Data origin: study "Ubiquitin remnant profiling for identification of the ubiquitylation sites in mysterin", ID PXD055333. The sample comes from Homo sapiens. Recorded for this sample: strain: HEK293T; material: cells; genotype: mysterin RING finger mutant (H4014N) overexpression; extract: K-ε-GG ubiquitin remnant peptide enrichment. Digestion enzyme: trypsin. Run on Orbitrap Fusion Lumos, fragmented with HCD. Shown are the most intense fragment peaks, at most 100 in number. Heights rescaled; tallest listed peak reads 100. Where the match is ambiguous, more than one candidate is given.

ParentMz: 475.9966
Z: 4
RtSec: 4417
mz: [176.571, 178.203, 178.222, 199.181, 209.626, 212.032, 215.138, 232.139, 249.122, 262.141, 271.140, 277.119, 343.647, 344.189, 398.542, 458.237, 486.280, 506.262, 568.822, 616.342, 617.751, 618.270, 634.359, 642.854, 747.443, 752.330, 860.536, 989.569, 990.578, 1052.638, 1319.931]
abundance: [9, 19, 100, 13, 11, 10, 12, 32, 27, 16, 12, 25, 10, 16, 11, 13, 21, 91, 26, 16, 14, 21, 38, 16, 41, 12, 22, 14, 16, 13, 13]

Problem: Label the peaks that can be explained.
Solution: 506.262 = y4 | 747.443 = y6 | 634.359 = y5 | 249.122 = int(FE-CO) | 568.822 = y9^2+ | 277.119 = int(FE) | 618.270 = b4 | 486.280 = y8-H2O^2+ | 990.578 = y8 13C | 616.342 = y5-H2O | 262.141 = y2 | 989.569 = y8 | 458.237 = b3

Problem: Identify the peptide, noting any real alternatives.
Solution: TK(gg)NC(cam)FFEIIKPFDK
Reliability: firm

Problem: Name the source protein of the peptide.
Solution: SURP and G-patch domain-containing protein 2 (SUGP2, Q8IX01), residues 414 to 427.

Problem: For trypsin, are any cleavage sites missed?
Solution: Count: 0.